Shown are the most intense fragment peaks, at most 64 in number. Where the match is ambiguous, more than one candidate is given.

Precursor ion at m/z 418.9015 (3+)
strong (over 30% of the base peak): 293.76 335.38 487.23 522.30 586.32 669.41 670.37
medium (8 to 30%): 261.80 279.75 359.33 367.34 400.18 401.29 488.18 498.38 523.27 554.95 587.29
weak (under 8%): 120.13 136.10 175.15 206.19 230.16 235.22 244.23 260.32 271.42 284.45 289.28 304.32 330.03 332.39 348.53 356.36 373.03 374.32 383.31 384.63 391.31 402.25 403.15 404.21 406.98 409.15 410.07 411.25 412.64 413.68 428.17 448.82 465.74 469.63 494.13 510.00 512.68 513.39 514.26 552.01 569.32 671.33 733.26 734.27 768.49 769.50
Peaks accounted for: 359.33 y3 +VLK, 522.30 y4 +Y, 261.80 y4++, 669.41 y5 +F, 335.38 y5++, 768.49 y6 +V, 487.23 b4, 586.32 b5 +V, 293.76 b5++, 367.34 b6++ +F, 498.38 b8++ +YV, 554.95 b9++ +L, 120.13 imm F, 136.10 imm Y, 488.18 b4 isotope, 523.27 y4 isotope, 587.29 b5 isotope, 670.37 y5 isotope, 769.50 y6 isotope
Possible sequences: {"INQMVFYVLK": 0.99}
Modifications: none
Share of listed intensity explained: 69%
Bond coverage: 6 of 9
Protein match: Uncharacterized protein (A0A8W8ISU9)
Position in protein: 138-147
Order not shown by the fragments: I1-M4

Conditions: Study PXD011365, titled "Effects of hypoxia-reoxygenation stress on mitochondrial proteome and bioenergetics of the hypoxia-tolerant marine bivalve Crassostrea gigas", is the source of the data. Biological source: Magallana gigas. Protease used: trypsin. Fragment tolerance: 0.5 m/z.